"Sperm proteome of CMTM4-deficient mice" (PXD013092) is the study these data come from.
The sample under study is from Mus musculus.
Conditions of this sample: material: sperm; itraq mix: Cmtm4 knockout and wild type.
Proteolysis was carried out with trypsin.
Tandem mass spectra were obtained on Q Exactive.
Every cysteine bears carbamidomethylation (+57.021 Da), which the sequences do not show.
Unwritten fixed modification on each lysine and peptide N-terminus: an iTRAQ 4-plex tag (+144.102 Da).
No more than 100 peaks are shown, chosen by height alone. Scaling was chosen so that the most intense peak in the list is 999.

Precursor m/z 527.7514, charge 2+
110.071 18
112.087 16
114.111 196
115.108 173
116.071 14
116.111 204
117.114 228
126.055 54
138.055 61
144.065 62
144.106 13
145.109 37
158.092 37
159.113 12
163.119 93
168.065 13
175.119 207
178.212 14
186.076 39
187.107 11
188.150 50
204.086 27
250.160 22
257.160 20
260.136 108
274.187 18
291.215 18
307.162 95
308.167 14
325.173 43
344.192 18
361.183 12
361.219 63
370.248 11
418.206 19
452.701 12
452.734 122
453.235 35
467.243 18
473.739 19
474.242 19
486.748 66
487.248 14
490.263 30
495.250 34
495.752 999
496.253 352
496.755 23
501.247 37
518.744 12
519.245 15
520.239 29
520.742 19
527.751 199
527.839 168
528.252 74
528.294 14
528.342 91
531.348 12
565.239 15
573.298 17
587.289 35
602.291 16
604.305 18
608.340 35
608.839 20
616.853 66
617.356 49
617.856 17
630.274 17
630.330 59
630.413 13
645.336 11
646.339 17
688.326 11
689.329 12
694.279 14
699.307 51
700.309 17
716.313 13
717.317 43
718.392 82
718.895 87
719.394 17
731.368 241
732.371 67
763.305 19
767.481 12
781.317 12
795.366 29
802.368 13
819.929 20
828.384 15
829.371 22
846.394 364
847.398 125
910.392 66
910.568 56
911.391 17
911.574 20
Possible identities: {"DTGM[Oxidation]ESVR": 0.99}
Modifications: oxidation on M4
Molecular formula: C38[13C]3H71N12[15N]O17S
Monoisotopic mass: 1053.4883 Da
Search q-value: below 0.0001
Source protein: Sperm microtubule inner protein 6 (SPMIP6, Q2MH31)
Organism: Mus musculus
Annotation: 112.087 is imm R-17, 114.111 is tag reporter, 115.108 is tag reporter, 116.111 is tag reporter, 117.114 is tag reporter, 145.109 is whole tag, 158.092 is y1-17, 175.119 is y1, 257.160 is y2-17, 260.136 is b1, 274.187 is y2, 344.192 is y3-17, 361.183 is b2, 361.219 is y3, 418.206 is b3, 490.263 is y4, 495.752 is precursor-64^2, 496.253 is precursor-64^2 iso1, 496.755 is precursor-64^2 iso2, 518.744 is precursor-18^2, 519.245 is precursor-18^2 iso1, 527.751 is precursor^2, 528.252 is precursor^2 iso1, 565.239 is b4, 573.298 is y5-64, 694.279 is b5, 717.317 is b6-64, 731.368 is y7-64, 732.371 is y7-64 iso1, 763.305 is b6-18, 781.317 is b6, 795.366 is y7